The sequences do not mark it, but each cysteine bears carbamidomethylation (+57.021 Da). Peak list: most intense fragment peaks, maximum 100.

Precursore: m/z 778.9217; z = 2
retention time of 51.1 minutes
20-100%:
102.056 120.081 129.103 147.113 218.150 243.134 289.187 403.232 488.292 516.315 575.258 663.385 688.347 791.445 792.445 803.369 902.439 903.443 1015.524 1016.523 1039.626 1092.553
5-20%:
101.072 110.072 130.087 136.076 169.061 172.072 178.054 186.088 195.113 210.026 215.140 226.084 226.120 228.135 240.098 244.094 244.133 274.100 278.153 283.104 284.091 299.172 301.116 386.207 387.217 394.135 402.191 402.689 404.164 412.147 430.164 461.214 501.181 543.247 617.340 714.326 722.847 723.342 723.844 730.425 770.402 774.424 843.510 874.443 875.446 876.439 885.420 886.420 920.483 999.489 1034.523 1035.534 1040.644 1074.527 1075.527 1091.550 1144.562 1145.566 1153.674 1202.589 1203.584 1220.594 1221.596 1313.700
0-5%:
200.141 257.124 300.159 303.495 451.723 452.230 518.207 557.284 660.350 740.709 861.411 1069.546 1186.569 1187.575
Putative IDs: {"DKCNPVLLEPIMK": "strong, 90%"}
Chemical formula: C68H117N17O20S2 | Error: +12.0 ppm | Bonds covered: 9 of 12 | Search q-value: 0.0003 | Measured neutral mass: 1555.829 Da | Residues whose order the peaks leave open: D1-K2, P5-V6, P10-I11
Fragment assignments: 102.06 (imm(E)), 129.10 (y1-H2O), 130.09 (y1-NH3), 147.11 (y1), 226.12 (b2-H2O), 244.13 (b2), 278.15 (y2), 404.16 (b3), 488.29 (y4), 501.18 (b4-NH3), 518.21 (b4), 617.34 (y5), 714.33 (b6), 730.43 (y6), 770.40 (prec-NH3²⁺), 843.51 (y7), 1039.63 (y9), 1069.55 (b9), 1153.67 (y10), 1313.70 (y11)

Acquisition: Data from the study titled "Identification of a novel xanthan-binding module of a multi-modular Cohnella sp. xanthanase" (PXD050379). The sample originates from Cohnella sp. Sample conditions: strain: 56 VKM B-36720; genome: JAZDQE000000000; material: culture supernatant (secretome); extract: in-gel tryptic digest. enzyme=trypsin. Fragmentation was carried out by HCD, with Q Exactive HF as the instrument.